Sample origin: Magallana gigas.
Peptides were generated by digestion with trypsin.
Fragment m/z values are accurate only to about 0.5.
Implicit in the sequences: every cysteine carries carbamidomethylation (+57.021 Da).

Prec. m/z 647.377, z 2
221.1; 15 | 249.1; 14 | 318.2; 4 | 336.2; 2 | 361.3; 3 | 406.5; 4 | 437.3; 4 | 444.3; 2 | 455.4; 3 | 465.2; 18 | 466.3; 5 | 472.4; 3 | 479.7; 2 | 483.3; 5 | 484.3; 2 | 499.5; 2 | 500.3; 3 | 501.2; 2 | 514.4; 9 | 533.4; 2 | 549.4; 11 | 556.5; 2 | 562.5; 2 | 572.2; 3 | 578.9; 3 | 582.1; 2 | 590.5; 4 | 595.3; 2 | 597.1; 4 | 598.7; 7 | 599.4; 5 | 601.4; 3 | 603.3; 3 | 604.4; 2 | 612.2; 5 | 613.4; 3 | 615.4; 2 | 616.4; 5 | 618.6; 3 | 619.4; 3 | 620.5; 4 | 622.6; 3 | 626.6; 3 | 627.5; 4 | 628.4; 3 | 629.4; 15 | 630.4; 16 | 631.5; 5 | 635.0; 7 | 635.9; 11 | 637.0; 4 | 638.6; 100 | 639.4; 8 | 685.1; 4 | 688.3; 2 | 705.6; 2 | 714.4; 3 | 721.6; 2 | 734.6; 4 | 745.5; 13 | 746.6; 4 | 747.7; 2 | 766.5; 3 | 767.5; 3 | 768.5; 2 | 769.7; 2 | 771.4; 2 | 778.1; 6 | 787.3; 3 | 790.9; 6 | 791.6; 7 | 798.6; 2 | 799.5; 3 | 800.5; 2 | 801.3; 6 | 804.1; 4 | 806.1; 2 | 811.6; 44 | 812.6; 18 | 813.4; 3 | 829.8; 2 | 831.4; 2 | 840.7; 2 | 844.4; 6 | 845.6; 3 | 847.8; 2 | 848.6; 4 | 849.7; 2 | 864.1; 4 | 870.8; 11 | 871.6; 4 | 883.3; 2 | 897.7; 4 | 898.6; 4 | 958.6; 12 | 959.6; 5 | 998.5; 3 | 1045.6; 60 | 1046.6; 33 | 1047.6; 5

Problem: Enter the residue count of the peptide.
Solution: Residue count: 11.

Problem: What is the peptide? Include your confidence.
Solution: TFSFPIELVLK
Est. probability: 0.99

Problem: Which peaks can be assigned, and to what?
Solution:
- 221.1: a2
- 249.1: b2
- 318.2: b3-H2O
- 336.2: b3
- 465.2: b4-H2O
- 466.3: b4-H2O isotope
- 472.4: y4
- 483.3: b4
- 514.4: y9-H2O 2+
- 601.4: y5
- 638.6: precursor-H2O 2+
- 811.6: y7
- 812.6: y7 isotope
- 958.6: y8
- 959.6: y8 isotope
- 1045.6: y9
- 1046.6: y9 isotope